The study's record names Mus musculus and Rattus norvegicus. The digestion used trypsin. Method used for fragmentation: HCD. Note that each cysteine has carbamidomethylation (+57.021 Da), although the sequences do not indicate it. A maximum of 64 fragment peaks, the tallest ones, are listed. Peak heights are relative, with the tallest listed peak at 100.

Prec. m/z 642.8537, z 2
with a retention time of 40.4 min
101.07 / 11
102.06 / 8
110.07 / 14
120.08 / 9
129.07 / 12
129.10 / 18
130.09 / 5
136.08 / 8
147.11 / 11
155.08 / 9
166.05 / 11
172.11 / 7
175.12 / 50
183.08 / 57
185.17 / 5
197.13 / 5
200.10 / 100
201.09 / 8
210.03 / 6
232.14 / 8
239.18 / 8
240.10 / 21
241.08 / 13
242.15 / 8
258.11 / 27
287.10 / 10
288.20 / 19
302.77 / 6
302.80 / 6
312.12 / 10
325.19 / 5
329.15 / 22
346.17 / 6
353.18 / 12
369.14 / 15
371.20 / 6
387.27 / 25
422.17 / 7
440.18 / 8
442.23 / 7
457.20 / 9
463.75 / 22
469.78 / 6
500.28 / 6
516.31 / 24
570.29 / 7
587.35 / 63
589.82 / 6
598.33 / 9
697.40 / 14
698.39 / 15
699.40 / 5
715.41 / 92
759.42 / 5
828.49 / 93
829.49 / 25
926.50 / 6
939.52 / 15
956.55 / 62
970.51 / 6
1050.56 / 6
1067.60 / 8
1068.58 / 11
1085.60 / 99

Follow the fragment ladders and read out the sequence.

Precursor record: m/z 642.8537 | charge 2+ | neutral mass 1283.693 Da.

y series, C-terminal end first, starting from the mass of water plus a proton (19.018):
y1 175.12: +156.10 = R
y2 288.20: +113.08 = L/I
y3 387.27: +99.07 = V
y4 516.31: +129.04 = E
y5 587.35: +71.04 = A
y6 715.41: +128.06 = Q
y7 828.49: +113.08 = L/I
y8 956.55: +128.06 = Q
y9 1085.60: +129.05 = E
Interval from the last y ion to the full peptide (MH+): 199.10 = a gap that may be A + Q (this step gives no order)

Series: b; read from: N-terminus; start: a proton (1.007):
b2 200.10: +199.09 = a gap that may be A + Q (this step gives no order)
b3 329.15: +129.05 = E
b4 457.20: +128.05 = Q
b5 570.29: +113.09 = L/I

Sequence with mass gaps: [199.09]EQLQAEVLR. Mass does not tell L from I, so L stands for either.

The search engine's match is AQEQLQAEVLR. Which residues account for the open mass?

199.09: AQ, 199.096 by calculation
The peptide's calculated mass is 1283.683 Da.

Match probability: 99%
Fragment annotation: imm Q = 101.07, imm E = 102.06, a2 = 172.11, y1 = 175.12, b2-NH3 = 183.08, b2 = 200.10, int AE = 201.09, int QE-H2O = 240.10, int QL = 242.15, int QE = 258.11, y2 = 288.20, b3-NH3 = 312.12, b3 = 329.15, y3 = 387.27, b4-NH3 = 440.18, int LQAE = 442.23, b4 = 457.20, y8-H2O²⁺ = 469.78, y4 = 516.31, b5 = 570.29, y5 = 587.35, y10-H2O²⁺ = 598.33, y6-H2O = 697.40, y6-NH3 = 698.39, y6 = 715.41, y7 = 828.49, y8-NH3 = 939.52, y8 = 956.55, y9-H2O = 1067.60, y9 = 1085.60